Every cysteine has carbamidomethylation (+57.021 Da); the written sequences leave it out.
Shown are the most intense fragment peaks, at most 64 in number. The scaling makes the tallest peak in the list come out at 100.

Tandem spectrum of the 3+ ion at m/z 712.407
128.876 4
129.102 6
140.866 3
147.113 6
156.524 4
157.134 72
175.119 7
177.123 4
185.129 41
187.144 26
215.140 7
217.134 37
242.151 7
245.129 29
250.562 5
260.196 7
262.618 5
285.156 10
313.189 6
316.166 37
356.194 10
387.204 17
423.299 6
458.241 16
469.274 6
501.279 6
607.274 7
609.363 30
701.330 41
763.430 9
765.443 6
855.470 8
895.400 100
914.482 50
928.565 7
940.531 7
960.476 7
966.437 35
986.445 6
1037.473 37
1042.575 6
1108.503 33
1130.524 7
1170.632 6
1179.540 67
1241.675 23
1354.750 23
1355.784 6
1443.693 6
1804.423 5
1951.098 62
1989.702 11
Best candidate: AIAGLNLQIAQKPDEVDVLK
Probability correct: 99%
Modifications: none
Chemical formula: C95H163N25O30
Backbone bonds with an ion: 11 of 19
Protein: Eukaryotic translation initiation factor 5B (LOC113507680, A0A7E5X1N7)
Measured neutral mass: 2134.199 Da
Residues whose order the peaks leave open: A1-I2, N6-Q8, P13-V18
Assignments: 129.102 -> y1-H2O; 147.113 -> y1; 157.134 -> a2; 185.129 -> b2; 242.151 -> internal-IAG; 260.196 -> y2; 285.156 -> internal-GLN; 313.189 -> b4; 356.194 -> internal-NLQ; 469.274 -> internal-LNLQ; 855.470 -> y15++; 914.482 -> y8; 940.531 -> y17++; 1042.575 -> y9; 1170.632 -> y10; 1241.675 -> y11; 1354.750 -> y12; 1951.098 -> y18

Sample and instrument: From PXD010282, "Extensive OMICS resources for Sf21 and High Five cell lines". Species in the dataset: Spodoptera frugiperda and Trichoplusia ni. Sample conditions: strain: High Five; material: cells; extract: tryptic peptides, high pH reversed-phase prefractionated; method: MaxQuant Andromeda peak list, HCD FTMS. Proteins were subjected to digestion with trypsin. Multiply charged fragments may be listed at their singly charged m/z, since the data were charge-deconvoluted.